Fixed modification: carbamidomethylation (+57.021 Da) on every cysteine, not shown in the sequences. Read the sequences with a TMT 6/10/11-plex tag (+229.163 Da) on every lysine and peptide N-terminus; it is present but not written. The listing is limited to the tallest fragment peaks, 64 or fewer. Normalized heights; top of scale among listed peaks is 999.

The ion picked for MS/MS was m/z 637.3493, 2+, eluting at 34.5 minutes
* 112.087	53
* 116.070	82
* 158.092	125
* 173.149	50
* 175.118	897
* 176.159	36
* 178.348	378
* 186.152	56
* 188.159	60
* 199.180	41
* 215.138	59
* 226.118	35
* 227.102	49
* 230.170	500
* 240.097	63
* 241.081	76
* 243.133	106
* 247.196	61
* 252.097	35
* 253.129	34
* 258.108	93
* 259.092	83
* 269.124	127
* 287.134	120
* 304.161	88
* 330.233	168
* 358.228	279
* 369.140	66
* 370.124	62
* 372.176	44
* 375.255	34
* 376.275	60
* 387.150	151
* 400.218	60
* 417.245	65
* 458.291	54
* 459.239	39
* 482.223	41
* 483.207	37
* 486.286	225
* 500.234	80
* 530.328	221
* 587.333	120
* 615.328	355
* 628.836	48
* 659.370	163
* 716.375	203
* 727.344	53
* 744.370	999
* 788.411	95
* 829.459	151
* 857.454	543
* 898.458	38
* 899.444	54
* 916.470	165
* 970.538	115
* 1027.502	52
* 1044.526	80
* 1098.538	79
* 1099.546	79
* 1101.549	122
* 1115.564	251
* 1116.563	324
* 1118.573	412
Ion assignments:
744.37 → b4
175.12 → y1
857.45 → b5
230.17 → intact tag
615.33 → b3
358.23 → b1
486.29 → b2
530.33 → y4
716.38 → a4
330.23 → a1
916.47 → y7
659.37 → y5
387.15 → QEE internal
829.46 → a5
158.09 → y1-NH3
287.13 → y2-NH3
587.33 → a3
970.54 → b6
243.13 → EL internal
788.41 → y6
258.11 → QE internal
304.16 → y2
259.09 → EE internal
500.23 → QEEL internal
241.08 → EE-H2O internal
369.14 → QEE-H2O internal
417.25 → y3
240.10 → QE-H2O internal
400.22 → y3-NH3
215.14 → EL-CO internal
458.29 → a2
899.44 → y7-NH3
112.09 → Imm-R-NH3
727.34 → b4-NH3
628.84 → precursor-NH3++
372.18 → EEL internal
898.46 → y7-H2O
Assignment: QQEELIER - 80% or QQEELLER - 15%
The sequence fits with Ile and with Leu.

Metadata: The study covers Homo sapiens and Mus musculus. The protein sample was treated with trypsin for digestion. The peptide ions were fragmented by HCD; the mass spectrometer was LTQ Orbitrap.